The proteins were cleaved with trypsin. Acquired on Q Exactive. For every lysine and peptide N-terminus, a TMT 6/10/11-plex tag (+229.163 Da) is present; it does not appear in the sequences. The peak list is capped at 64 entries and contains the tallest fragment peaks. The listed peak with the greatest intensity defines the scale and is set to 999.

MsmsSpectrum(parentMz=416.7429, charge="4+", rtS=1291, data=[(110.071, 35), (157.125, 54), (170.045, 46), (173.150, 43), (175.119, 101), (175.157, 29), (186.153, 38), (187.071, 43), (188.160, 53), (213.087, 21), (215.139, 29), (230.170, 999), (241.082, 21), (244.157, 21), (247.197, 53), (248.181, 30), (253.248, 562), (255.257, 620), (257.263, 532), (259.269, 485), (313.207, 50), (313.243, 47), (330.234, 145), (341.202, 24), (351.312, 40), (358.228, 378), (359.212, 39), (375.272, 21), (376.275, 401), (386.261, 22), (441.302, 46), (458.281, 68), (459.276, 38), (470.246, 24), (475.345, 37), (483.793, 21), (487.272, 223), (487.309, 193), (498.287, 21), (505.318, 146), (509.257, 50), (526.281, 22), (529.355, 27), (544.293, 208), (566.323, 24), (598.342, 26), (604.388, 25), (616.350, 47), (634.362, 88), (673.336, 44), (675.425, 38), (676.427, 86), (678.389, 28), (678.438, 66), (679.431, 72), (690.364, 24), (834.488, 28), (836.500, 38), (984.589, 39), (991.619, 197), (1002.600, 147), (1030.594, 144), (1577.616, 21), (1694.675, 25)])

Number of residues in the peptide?
Peptide length = 8 residues.

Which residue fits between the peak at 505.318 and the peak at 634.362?
Here the gap is 129.044, a match for glutamate (E) with its residue mass of 129.043.

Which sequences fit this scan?
QEGEKEEK [0.99]

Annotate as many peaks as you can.
230.170 tag ion | 376.275 y1+ | 358.228 b1+ | 487.272 b2+ | 544.293 b3+ | 991.619 y4+ | 487.309 y2-H2O+ | 1002.600 a5+ | 505.318 y2+ | 330.234 a1+ | 1030.594 b5+ | 634.362 y3+ | 616.350 y3-H2O+ | 673.336 b4+ | 459.276 a2+ | 470.246 b2-NH3+ | 526.281 b3-H2O+ | 244.157 y2-H2O++